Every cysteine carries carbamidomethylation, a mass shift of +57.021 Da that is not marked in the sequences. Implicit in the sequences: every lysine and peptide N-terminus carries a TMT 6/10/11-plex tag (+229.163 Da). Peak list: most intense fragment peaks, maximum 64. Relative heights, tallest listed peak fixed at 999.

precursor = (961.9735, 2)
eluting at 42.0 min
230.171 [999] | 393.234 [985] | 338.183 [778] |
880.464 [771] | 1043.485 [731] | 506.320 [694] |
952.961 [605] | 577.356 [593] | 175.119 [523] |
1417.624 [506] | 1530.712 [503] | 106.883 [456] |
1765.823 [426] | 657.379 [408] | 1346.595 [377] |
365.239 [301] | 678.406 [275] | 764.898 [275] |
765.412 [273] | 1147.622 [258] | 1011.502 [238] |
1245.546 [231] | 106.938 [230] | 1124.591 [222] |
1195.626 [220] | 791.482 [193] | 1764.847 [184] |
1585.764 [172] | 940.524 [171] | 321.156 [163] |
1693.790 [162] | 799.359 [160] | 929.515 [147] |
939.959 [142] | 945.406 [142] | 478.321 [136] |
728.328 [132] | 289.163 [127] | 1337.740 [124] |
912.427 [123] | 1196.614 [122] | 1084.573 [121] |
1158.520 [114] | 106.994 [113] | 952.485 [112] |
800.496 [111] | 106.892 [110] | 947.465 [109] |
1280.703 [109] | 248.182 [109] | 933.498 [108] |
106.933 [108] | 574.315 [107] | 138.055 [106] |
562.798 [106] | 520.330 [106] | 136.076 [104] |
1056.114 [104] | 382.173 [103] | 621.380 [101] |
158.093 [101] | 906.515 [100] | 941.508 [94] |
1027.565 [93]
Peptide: YLATSDMLASSSEYR (confidence 0.99)
Mods: only the fixed ones | Theoretical neutral mass: 1921.9294 Da | Precursor error: +1.6 ppm | Bonds covered: 11 of 14 | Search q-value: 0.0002 | Observed mass: 1921.932 Da | Residues whose order the peaks leave open: S10-E13
Ions assigned:
175.119,y1+ +R
338.183,y2+ +Y
728.328,y6+
799.359,y7+ +A
1043.485,y9+ +ML
1158.520,y10+ +D
1245.546,y11+ +S
1346.595,y12+ +T
1417.624,y13+ +A
1530.712,y14+ +L
393.234,b1+ +Y
506.320,b2+ +L
577.356,b3+ +A
678.406,b4+ +T
880.464,b6+ +SD
1011.502,b7+ +M
1124.591,b8+ +L
1195.626,b9+ +A
1585.764,b13+
158.093,y1-NH3+
321.156,y2-NH3+
365.239,a1+
478.321,a2+
952.961,prec-H2O++
136.076,Y immonium
230.171,intact tag

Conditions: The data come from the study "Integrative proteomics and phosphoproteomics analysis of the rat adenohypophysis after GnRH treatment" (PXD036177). Sample: Rattus norvegicus. The peptides come from proteins digested with trypsin. MS/MS on Q Exactive HF, fragmentation by HCD.